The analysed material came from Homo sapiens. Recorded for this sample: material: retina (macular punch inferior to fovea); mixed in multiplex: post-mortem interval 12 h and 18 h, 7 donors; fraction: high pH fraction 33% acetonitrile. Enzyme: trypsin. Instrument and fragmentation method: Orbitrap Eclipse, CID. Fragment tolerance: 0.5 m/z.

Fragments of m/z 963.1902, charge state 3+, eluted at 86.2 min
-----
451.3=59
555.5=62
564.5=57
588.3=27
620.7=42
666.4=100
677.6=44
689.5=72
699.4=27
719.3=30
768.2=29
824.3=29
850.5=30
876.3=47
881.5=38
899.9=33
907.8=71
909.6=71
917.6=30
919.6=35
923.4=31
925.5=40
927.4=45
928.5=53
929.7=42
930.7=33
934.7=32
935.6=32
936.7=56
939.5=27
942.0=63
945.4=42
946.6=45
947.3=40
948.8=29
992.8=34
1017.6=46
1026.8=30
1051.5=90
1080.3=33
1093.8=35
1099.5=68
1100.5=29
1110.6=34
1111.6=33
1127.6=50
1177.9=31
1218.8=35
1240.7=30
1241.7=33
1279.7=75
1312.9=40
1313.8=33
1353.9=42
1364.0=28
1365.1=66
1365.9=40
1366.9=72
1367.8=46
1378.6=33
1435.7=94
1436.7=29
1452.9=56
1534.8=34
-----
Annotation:
- 451.3: y_1
- 588.3: y_2
- 689.5: y_3
- 917.6: y_5
- 1279.7: y_8
- 1435.7: y_10
- 1534.8: y_11
- 768.2: y_11^2
- 824.3: y_12^2
- 1241.7: y_19^2
- 666.4: b_3
- 1127.6: b_7
- 1240.7: b_8
- 1353.9: b_9
- 1452.9: b_10
- 928.5: b_14^2
- 946.6: b_6-H2O
- 1436.7: y_10 M+1
Best hit: (tmtpro)-TLFPNSYLLVGVC(cam)SDDLTHK(tmtpro) [99%]
Modified residues: a TMTpro tag on the N-terminus, carbamidomethylation on C13 and a TMTpro tag on K20 | Chemical formula: C118[13C]14H209N27[15N]4O38S | Calculated monoisotopic mass: 2886.5447 Da | Bond coverage: 12 of 19 | Organism: Homo sapiens | Order not fixed by the main ion series: L2-F3, P4-Y7, G11-V12, C13-S14, D16-L17